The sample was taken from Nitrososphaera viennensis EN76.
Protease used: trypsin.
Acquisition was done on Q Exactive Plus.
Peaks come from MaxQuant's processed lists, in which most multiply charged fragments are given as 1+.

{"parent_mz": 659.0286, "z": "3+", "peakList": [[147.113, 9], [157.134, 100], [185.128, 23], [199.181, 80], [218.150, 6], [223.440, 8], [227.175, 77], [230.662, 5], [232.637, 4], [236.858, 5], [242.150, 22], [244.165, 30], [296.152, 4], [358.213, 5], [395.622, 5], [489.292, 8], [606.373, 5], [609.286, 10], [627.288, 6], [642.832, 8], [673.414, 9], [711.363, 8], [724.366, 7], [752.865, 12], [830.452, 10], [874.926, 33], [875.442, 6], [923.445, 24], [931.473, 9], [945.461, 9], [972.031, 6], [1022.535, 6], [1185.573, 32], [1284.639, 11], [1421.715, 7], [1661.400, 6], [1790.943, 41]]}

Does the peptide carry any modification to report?
No modifications to list.

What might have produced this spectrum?
#1 AIGAIKHVYVDAKDEFAK, 99%

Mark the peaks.
a2 157.134
y16 1790.943
y10 1185.573
y8 923.445
b2 185.128
b3 242.150
y11 1284.639
y5 609.286
b7-18 673.414
y1 147.113
y11^2 642.832
y12^2 711.363
y12 1421.715
y2 218.150

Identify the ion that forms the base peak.
For m/z 157.134, the assignment is a2: the first 2 residues (AI), charge 1+, minus CO.

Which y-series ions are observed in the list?
y1, y2, y5, y8, y10, y11, y12 and y16.

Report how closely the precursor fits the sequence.
Calc. m/z 659.0264, error +3.3 ppm.

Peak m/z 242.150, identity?
At m/z 242.150 the ion is b3, which denotes the first 3 residues (AIG), charge 1+.